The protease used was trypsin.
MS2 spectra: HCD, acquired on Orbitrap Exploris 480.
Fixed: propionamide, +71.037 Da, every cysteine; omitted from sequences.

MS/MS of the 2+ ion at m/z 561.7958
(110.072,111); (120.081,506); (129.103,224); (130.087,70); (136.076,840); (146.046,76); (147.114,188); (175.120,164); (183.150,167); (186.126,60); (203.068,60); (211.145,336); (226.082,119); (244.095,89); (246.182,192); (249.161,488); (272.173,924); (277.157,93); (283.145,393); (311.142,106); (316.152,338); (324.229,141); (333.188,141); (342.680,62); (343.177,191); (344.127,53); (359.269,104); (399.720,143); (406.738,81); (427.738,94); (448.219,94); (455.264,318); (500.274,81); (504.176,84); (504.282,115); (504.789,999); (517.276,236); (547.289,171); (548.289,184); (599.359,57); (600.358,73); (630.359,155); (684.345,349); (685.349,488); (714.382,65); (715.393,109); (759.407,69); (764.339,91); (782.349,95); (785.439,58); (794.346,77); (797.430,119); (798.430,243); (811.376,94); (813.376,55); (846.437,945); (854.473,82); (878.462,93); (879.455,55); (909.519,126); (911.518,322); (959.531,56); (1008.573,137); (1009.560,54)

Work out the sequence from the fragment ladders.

The precursor m/z of 561.7958 at charge 2+ translates to a neutral mass of 1121.577 Da.

y series, read from the C-terminus, starting from water plus a proton (19.018):
y1 175.120: +156.102 = R
y(n) 517.276: +342.156 = unidentified residues
y(n) 630.359: +113.083 = L/I
y(n) 759.407: +129.048 = E
y(n) 846.437: +87.030 = S
y(n) 959.531: +113.094 = L/I
How far from the last y ion to MH+? 163.05 = Y

These singly charged ions give only part of the sequence: YLSEL[342.156 Da]R. Any L could be I.

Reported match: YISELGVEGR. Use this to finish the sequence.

GVEG accounts for the 342.156 gap (calc. 342.154).
Whole peptide: calculated 1121.572 Da, measured 1121.577.

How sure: 0.99
Peak labels:
* 846.437 = y8
* 136.076 = immonium Y
* 249.161 = a2
* 517.276 = y5
* 343.177 = y3-18
* 175.120 = y1
* 630.359 = y6
* 277.157 = b2
* 759.407 = y7
* 959.531 = y9